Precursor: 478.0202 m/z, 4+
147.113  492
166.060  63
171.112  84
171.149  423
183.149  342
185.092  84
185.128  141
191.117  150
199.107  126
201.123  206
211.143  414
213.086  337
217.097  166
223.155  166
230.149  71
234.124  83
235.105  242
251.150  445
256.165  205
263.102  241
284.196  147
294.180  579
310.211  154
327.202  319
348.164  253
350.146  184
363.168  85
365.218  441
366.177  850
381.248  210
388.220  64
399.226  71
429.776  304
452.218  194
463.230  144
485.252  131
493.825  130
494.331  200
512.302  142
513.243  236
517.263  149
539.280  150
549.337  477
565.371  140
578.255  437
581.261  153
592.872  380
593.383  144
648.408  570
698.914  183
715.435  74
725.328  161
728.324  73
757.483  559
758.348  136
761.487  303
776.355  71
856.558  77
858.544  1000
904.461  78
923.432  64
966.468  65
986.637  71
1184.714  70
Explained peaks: 147.113: y1, 171.112: VA internal, 183.149: PL-CO internal, 185.092: PD-CO internal, 185.128: AL internal, 199.107: PT internal, 211.143: PL internal, 213.086: PD internal, 223.155: LH-CO internal, 230.149: TK internal, 235.105: a2, 251.150: LH internal, 256.165: ALA internal, 263.102: b2, 284.196: LVA internal, 294.180: y2, 310.211: PLV internal, 327.202: PTK internal, 350.146: HPD internal, 363.168: b6^2, 365.218: y3, 366.177: DLH internal, 381.248: y7^2, 429.776: y8^2, 463.230: DLHP internal, 485.252: a4, 493.825: y9^2, 494.331: PLVAL internal, 513.243: b4, 517.263: b9-H2O^2, 539.280: PDPTK internal, 549.337: y5, 565.371: PLVALA internal, 592.872: y11^2, 648.408: y6, 698.914: y13^2, 725.328: b6, 761.487: y7, 858.544: y8, 923.432: b8, 986.637: y9
Leading candidate: FDLHPDPTKPLVALAFK, secure
Formula: C92H141N21O23
Error: +0.4 ppm
Cleavages seen: 11 of 16
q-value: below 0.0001
From protein: Elongation factor G 2 (fusA2, Q6MP77)
Position in protein: 301-317
Protein's organism: Bdellovibrio bacteriovorus
Neutral mass: 1908.052 Da
Order taken from the database: F1-D2, L3-H4, P5-D6, P7-T8, A13-L14

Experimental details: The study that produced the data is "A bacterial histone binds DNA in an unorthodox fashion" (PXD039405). Sample details: organism: Bdellovibrio bacteriovorus; material: cells; extract: whole cell extract; method: Q Exactive, HCD, 120 min gradient. Protease used: trypsin. Tandem mass spectra were obtained by HCD.